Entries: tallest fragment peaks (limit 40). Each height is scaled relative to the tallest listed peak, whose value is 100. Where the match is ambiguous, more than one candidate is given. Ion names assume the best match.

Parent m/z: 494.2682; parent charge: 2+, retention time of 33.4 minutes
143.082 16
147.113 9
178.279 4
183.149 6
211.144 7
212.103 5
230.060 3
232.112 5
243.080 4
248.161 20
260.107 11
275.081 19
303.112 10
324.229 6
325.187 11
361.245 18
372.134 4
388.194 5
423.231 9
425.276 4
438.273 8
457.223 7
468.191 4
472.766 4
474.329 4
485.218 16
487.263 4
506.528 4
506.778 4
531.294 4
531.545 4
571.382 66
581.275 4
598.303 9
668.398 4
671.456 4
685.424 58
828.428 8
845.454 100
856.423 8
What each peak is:
147.113,y1 +K
248.161,y2 +T
361.245,y3 +I
474.329,y4 +I
571.382,y5 +P
685.424,y6 +N
845.454,y7 +C(cam)
423.231,y7 2+
143.082,b1 +(carb)-V
303.112,b2 +C(cam)
668.398,y6-NH3
828.428,y7-NH3
183.149,int. PI-CO
211.144,int. PI
212.103,int. NP
275.081,int. C(cam)N
324.229,int. PII
325.187,int. NPI
372.134,int. C(cam)NP
425.276,int. PIIT
438.273,int. NPII
485.218,int. C(cam)NPI
Best hit: (carb)-VC(cam)NPIITK (0.85)
PTMs: carbamylation on the N-terminus and carbamidomethylation on C2
Chemical formula: C42H74N12O13S
Monoisotopic mass: 986.5219 Da
Cleavages seen: 7 of 7
Precursor neutral mass: 986.522 Da
Stretches of unproven order: none

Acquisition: Species in the dataset: Homo sapiens and Mus musculus. PAC digest on HILIC beads (KingFisher) with trypsin; nanoLC on 25 cm Aurora C18 column, 70 min gradient; Orbitrap Fusion Lumos, DIA mode (45 windows). Recorded for this sample: genotype: JMJD5 wild type. Peptides were produced with trypsin as the protease. Mass spectrometer: Orbitrap Fusion Lumos. Fragmentation method: HCD.